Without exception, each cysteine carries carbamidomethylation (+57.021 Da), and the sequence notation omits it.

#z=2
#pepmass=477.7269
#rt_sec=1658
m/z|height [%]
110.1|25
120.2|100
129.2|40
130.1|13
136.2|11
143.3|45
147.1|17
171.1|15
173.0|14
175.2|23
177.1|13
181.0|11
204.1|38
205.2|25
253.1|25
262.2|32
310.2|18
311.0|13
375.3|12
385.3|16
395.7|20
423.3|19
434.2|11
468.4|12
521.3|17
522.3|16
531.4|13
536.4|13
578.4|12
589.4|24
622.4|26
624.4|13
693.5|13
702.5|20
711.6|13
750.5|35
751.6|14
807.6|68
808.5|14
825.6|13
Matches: {"FGGATSQMR": "99%"}
Molecular formula: C39H63N13O13S
Monoisotopic mass: 953.4389 Da
Precursor error: +0.4 ppm
Bond coverage: 5 of 8
From protein: NAD(P)H dehydrogenase (quinone) (DR_A0214, Q9RYU4)
Organism: Deinococcus radiodurans
Measured neutral mass: 953.439 Da
Residues the ladder does not order: T5-M8
Ion assignments: 175.2 = y1, 177.1 = a2, 205.2 = b2, 262.2 = b3, 434.2 = y3 or b5, 521.3 = b6 or y4, 622.4 = y5, 693.5 = y6, 750.5 = y7, 751.6 = y7 isotope, 807.6 = y8, 808.5 = y8 isotope

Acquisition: The proteins underwent trypsin digestion. Fragmentation | HCD. Fragment tolerance: 0.5 m/z.